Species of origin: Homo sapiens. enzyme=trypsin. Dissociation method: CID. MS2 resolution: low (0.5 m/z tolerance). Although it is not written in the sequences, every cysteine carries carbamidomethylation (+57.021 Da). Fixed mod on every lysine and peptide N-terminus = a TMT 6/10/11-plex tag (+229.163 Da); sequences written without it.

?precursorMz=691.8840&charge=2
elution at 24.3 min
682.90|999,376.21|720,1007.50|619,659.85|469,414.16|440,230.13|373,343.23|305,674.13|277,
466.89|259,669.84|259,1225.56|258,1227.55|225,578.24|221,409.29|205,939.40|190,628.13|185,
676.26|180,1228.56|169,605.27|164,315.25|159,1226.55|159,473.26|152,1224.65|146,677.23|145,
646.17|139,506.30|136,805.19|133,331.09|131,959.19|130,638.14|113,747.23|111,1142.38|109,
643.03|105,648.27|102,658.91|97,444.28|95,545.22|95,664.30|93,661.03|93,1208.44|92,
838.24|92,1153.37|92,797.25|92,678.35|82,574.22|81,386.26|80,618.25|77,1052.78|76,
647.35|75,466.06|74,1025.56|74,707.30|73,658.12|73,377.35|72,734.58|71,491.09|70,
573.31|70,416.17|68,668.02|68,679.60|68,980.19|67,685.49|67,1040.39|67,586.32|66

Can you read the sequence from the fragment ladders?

The precursor at m/z 691.8840, charge 2+, has a neutral mass of 1381.753 Da.

y series (read from the C-terminus; start 19.018, water plus a proton):
y1 376.21: +357.19 = K(+229.16)
y3 578.24: +202.03 = a gap consistent with A + M, or D + S, or T + T
y4 707.30: +129.06 = E
y5 838.24: +130.94 = M
y6 939.40: +101.16 = T
Taking the last y ion from MH+ leaves 443.36 = a gap consistent with D + V, or L/I + T, after taking off the terminal +229.16

For the b series, read from the N-terminus and start from a proton (1.007):
b1 331.09: +330.08 = T with the terminal +229.16
b2 444.28: +113.19 = L/I
b3 545.22: +100.94 = T
b4 676.26: +131.04 = M
b? 1007.50: +331.24 = an unread stretch
Subtract the last b ion from the whole peptide (MH+, less water): 357.25 = K(+229.16)

Partial sequence: TLTME[gap 202.03]K. Any L could be I.

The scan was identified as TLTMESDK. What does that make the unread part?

202.03: SD, 202.059 by calculation
Whole peptide: calculated 1381.753 Da, measured 1381.753.

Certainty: 99%
Annotated peaks: y1 (376.21), y3 (578.24), y4 (707.30), y5 (838.24), y6 (939.40), b1 (331.09), b2 (444.28), b3 (545.22), b4 (676.26), b7 (1007.50), y2-H2O (473.26), a2 (416.17), precursor-H2O++ (682.90), y1 M+1 (377.35)